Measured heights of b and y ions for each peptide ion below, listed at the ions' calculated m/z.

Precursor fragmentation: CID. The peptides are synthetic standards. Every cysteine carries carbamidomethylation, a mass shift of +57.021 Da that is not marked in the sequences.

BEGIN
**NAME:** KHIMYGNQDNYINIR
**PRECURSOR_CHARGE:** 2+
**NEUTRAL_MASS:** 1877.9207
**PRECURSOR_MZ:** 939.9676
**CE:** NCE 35
       mz         I     label
  875.920      1000     y14++
 1500.690       421       y12
 1206.586       410       y10
  792.436       342        y6
 1369.650       318       y11
 1613.774       232       y13
 1087.499       202        b9
  907.463       160        y7
  673.349       110        b5
 1149.565        88        y9
  807.391        78     y13++
 1477.689        72       b12
  402.246        70        y3
 1035.522        68        y8
  678.393        65        y5
  510.286        62        b4
  515.330        62        y4
  379.245        57        b3
 1704.816        48       b14
  844.413        42        b7
  972.472        36        b8
 1364.605        33       b11
 1201.542        32       b10
  730.370        31        b6
  852.912        24     b14++
 1591.732        16       b13
  750.849        14     y12++
  739.348        12     b12++
  685.328        12     y11++
  266.161        11        b2
  486.740        10      b8++
  575.286         7      y9++
  288.203         7        y2
  601.275         6     b10++
  796.370         6     b13++
  682.806         6     b11++
 1750.833         5       y14
  518.265         4      y8++
  454.235         4      y7++
  544.253         2      b9++
END

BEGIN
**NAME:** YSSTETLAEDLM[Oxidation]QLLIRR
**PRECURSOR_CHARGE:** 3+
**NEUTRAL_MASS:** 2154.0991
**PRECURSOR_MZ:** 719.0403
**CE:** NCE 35
       mz         I     label
  953.009      1000     y16++
  794.448       320     y13++
  687.382       246     y11++
  996.525       218     y17++
  909.493       192     y15++
  858.969       177     y14++
  743.924       102     y12++
  651.864        91     y10++
  251.103        61        b2
  529.829        29      y8++
  945.566        27        y7
  587.342        25      y9++
  568.225        18        b5
  669.273        11        b6
  782.357        11        b7
  439.182         7        b4
  853.394         5        b8
  991.001         5     b17++
  473.287         3      y7++
  982.436         2        b9
  338.135         2        b3
 1058.650         2        y8
 1097.463         2       b10
  331.220         2        y2
  279.198         1      y4++
  444.304         1        y3
  557.388         1        y4
 1357.583         1       b12
  798.531         1        y6
  335.740         1      y5++
END

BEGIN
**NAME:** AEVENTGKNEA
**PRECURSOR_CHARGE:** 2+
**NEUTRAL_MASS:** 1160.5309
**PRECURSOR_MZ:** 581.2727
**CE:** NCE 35
       mz         I     label
  536.749      1000     b10++
  518.257       125        y5
  829.405       112        b8
  201.087       106        b2
  733.348        99        y7
  961.458        98        y9
  862.390        97        y8
  472.228        95      b9++
  644.289        82        b6
  481.233        81      y9++
  300.155        72        b3
  619.305        64        y6
  943.448        64        b9
  429.198        61        b4
  543.241        56        b5
  333.140        39        y3
  461.235        32        y4
  219.098        18        y2
  701.310        18        b7
  545.754        16     y10++
 1072.491         5       b10
  431.699         4      y8++
 1090.501         2       y10
  367.177         2      y7++
END

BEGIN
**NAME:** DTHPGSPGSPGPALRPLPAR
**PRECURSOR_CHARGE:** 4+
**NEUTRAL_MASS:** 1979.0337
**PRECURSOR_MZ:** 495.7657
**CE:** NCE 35
       mz         I     label
  382.237      1000    y11+++
  572.851       798     y11++
  418.680       490      b9++
  524.325       330     y10++
  462.605       328    y14+++
  836.353       160        b9
  636.304       120     b14++
  595.247       113        b6
  411.247       109    y12+++
  411.769       109      y7++
  330.878        88     y9+++
  354.141        74        b3
  476.572        54    b15+++
  616.367        45     y12++
  495.814        41      y9++
  467.207        41     b10++
  622.343        34    y19+++
  749.321        34        b8
  588.660        32    y18+++
  375.164        31      b8++
  553.346        26        y5
  644.878        26     y13++
  355.227        21      y6++
  346.654        17      b7++
  451.194        14        b4
  447.288        14      y8++
  542.974        12    y17+++
  819.423        12     b17++
  217.082        10        b2
  175.119         9        y1
  579.762         9     b13++
  226.100         8      b4++
  693.404         8     y14++
  298.127         7      b6++
  578.969         7    b18+++
  508.215         7        b5
  343.209         6        y3
  544.244         4     b12++
  277.176         4      y5++
  990.428         4       b11
  990.621         4        y9
  510.623         4    y16+++
  692.300         3        b7
  602.648         3    b19+++
  246.156         3        y2
  237.154         2     y6+++
  709.447         2        y6
  765.431         2     y16++
  714.355         2     b15++
  456.293         2        y4
  172.108         1      y3++
  177.574         1      b3++
  822.531         1        y7
  893.568         1        y8
  254.611         1      b5++
 1047.642         1       y10
  933.011         1     y19++
  933.406         1       b10
 1144.695         1       y11
  903.468         1     b19++
END

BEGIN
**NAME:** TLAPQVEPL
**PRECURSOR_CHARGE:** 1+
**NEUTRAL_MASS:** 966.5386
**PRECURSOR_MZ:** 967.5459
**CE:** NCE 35
       mz         I     label
  739.398      1000        b7
  682.377       884        y6
  753.414       234        y7
  610.356       231        b6
  511.287        34        b5
  836.451        26        b8
  358.197         6        y3
  457.266         5        y4
  585.324         4        y5
  383.229         3        b4
  286.176         1        b3
  866.498         1        y8
END

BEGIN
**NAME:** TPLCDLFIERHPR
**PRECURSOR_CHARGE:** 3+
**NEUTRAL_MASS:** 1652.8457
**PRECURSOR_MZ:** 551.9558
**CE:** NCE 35
       mz         I     label
  728.380      1000     y11++
  671.838       951     y10++
  534.309       370      y8++
  591.823       298      y9++
  199.108       297        b2
  776.906       249     y12++
  472.222       173        b4
  404.233       111      y6++
  477.767        61      y7++
  587.249        60        b5
  312.192        58        b3
  283.169        47      y4++
  272.172        42        y2
  623.318        34     b10++
  694.374        32        y5
  175.119        28        y1
  409.231        24        y3
  691.848        21     b11++
  565.332        18        y4
  700.333        15        b6
  740.374        11     b12++
  205.119         9      y3++
  847.402         7        b7
  807.458         6        y6
  954.527         5        y7
 1089.529         4        b9
  960.486         3        b8
 1067.611         1        y8
END

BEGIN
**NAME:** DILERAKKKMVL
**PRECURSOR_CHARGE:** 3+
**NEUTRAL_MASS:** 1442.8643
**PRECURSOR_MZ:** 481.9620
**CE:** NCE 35
       mz         I     label
  608.384      1000     y10++
  656.892       177     b11++
  551.842       137      y9++
  607.358        88     b10++
  229.118        64        b2
  618.401        37        y5
  231.170        32        y2
  471.245        28        b4
  664.926        20     y11++
  541.838        16      b9++
  487.321        16      y8++
  362.211        16        y3
  490.306        14        y4
  342.202        12        b3
  746.496        11        y6
  309.704        10      y5++
  409.270        10      y7++
  413.743         8      b7++
  349.695         8      b6++
  826.478         8        b7
  627.346         8        b5
  698.383         7        b6
  314.177         4      b5++
  954.573         3        b8
  817.533         2        y7
END

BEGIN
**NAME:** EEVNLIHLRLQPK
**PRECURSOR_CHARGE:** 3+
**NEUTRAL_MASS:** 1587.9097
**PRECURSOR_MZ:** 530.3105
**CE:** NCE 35
       mz         I     label
  502.822      1000      y8++
  552.812       678      b9++
  665.919       616     y11++
  446.280       353      y7++
  559.364       303      y9++
  609.354       278     b10++
  730.441       182     y12++
  474.761       171      b8++
  377.750        97      y6++
  485.308        88        y4
  673.383        86     b11++
  259.092        82        b2
  358.161        74        b3
  418.219        70      b7++
  244.166        65        y2
  243.158        64      y4++
  698.372        45        b6
  585.288        40        b5
  321.208        26      y5++
  641.409        23        y5
  948.515        21        b8
  372.224        19        y3
  835.431        19        b7
 1104.616        12        b9
  754.493        11        y6
END